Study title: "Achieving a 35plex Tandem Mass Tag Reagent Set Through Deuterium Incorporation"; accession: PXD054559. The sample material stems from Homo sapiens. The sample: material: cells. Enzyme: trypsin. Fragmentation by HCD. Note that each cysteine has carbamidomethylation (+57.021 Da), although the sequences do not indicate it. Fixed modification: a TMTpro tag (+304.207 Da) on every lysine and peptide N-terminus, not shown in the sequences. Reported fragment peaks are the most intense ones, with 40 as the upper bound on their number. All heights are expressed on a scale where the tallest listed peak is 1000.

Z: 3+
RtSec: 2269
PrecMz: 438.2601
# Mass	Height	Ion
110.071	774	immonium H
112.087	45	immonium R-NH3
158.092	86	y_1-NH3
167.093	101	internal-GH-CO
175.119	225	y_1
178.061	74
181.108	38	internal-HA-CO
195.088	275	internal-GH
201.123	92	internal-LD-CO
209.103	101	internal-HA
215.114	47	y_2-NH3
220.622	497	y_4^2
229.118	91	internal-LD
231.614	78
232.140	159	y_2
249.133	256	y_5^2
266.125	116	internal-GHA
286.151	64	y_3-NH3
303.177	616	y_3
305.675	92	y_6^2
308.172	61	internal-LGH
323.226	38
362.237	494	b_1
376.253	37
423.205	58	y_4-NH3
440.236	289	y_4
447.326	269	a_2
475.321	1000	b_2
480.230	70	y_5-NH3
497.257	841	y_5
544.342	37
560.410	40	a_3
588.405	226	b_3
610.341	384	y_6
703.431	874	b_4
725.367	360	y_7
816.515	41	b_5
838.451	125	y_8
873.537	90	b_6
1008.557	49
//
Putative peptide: GLLDLGHAGR - firm
Modifications: only the fixed ones
Precursor error: +0.1 ppm
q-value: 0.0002
From protein: Germinal-center associated nuclear protein (MCM3AP, O60318)
Residues: 1295-1304
Taxon: Homo sapiens
Stretches of unproven order: none